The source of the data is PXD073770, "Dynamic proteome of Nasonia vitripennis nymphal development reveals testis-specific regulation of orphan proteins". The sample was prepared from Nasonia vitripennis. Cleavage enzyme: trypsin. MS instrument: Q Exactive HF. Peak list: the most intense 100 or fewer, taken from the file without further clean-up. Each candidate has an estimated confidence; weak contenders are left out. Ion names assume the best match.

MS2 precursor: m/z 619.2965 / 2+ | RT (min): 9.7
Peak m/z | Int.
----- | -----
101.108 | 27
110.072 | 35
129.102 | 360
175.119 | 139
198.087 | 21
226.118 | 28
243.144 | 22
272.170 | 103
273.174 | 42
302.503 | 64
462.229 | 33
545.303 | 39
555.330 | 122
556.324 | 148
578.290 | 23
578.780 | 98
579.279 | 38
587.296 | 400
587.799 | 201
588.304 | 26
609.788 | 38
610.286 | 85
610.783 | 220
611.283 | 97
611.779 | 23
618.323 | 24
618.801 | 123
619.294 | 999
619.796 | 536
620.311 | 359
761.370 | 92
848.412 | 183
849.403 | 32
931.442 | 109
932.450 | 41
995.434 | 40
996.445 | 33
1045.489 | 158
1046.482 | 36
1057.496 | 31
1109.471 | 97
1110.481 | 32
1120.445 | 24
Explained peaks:
- 175.119: y1 +R
- 545.303: y4 +ELQ
- 761.370: y6 +SE
- 848.412: y7 +S
- 995.434: y8 +M[Oxidation]
- 1109.471: y9 +N
- 243.144: b2 +KN
- 931.442: y8-CH4SO
- 1045.489: y9-CH4SO
- 226.118: b2-NH3
- 101.108: a1
- 587.296: prec-CH4SO 2+
- 610.286: prec-H2O 2+
- 610.783: prec-NH3 2+
- 619.294: prec 2+
- 587.799: prec-CH4SO 2+ isotope
- 588.304: prec-CH4SO 2+ 2nd isotope
- 611.283: prec-NH3 2+ isotope
- 619.796: prec 2+ isotope
- 932.450: y8-CH4SO isotope
- 996.445: y8 isotope
- 1110.481: y9 isotope
Proposed peptides:
#1 KNM[Oxidation]SSEELQR (confidence 0.99)
Mods: oxidation on M3; Elemental formula: C48H84N16O20S; Calculated mass: 1236.5769 Da; Bonds covered: 6 of 9; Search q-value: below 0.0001; Source protein: Eukaryotic translation initiation factor 3 subunit A (100116055, A0A7M7GFH7); Precursor neutral mass: 1236.578 Da